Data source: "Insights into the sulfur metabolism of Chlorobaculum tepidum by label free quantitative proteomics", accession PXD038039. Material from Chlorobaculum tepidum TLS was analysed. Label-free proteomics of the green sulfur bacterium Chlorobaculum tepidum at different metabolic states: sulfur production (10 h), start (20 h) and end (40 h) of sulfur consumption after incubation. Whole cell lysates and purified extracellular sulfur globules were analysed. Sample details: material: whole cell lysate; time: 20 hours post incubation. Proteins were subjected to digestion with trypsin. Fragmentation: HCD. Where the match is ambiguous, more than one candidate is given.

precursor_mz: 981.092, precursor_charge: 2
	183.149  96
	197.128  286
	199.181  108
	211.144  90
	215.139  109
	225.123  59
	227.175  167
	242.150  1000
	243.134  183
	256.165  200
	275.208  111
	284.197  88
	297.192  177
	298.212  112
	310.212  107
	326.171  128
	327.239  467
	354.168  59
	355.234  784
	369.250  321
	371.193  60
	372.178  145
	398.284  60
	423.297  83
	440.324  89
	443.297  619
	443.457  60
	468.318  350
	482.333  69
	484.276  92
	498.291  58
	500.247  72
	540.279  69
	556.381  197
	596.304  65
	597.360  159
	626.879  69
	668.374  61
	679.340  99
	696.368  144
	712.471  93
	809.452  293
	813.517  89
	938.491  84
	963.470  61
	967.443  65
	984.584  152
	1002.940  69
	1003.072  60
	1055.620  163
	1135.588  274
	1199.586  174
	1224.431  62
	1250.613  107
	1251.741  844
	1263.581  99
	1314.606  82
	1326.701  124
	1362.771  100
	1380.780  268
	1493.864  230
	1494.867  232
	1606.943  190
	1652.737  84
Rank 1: VAAIIIEPVAGNTGVIPAKK, probability 99%
Mods: none | Calculated mass: 1960.1721 Da | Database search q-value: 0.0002 | Organism: Chlorobaculum tepidum | Termini: one end was not made by the enzyme | Order not fixed by the main ion series: V1-A3, P8-V9, G11-N12, G14-V15, P17-A18
Assignments:
	183.149  96 (internal IP-CO)
	197.128  286 (internal PV)
	199.181  108 (internal II-CO)
	211.144  90 (internal IP)
	215.139  109 (internal IE-CO)
	225.123  59 (internal IE-H2O)
	227.175  167 (internal II)
	242.150  1000 (b3)
	243.134  183 (internal IE)
	256.165  200 (internal AAI)
	275.208  111 (y2)
	284.197  88 (?)
	297.192  177 (internal PAK)
	298.212  112 (internal AII)
	310.212  107 (internal VIP)
	326.171  128 (internal EPV)
	327.239  467 (a4)
	354.168  59 (?)
	355.234  784 (b4)
	369.250  321 (internal AAII)
	371.193  60 (?)
	372.178  145 (?)
	398.284  60 (?)
	423.297  83 (?)
	440.324  89 (a5)
	443.297  619 (y4)
	443.457  60 (?)
	468.318  350 (b5)
	482.333  69 (?)
	484.276  92 (?)
	498.291  58 (?)
	500.247  72 (?)
	540.279  69 (internal PVAGNT)
	556.381  197 (y5)
	596.304  65 (?)
	597.360  159 (?)
	626.879  69 (?)
	668.374  61 (?)
	679.340  99 (?)
	696.368  144 (?)
	712.471  93 (y7)
	809.452  293 (?)
	813.517  89 (y8)
	938.491  84 (?)
	963.470  61 (?)
	967.443  65 (?)
	984.584  152 (y10)
	1002.940  69 (?)
	1003.072  60 (?)
	1055.620  163 (y11)
	1135.588  274 (?)
	1199.586  174 (?)
	1224.431  62 (?)
	1250.613  107 (?)
	1251.741  844 (y13)
	1263.581  99 (?)
	1314.606  82 (?)
	1326.701  124 (?)
	1362.771  100 (y14-H2O)
	1380.780  268 (y14)
	1493.864  230 (y15)
	1494.867  232 (y15 iso1)
	1606.943  190 (y16)
	1652.737  84 (?)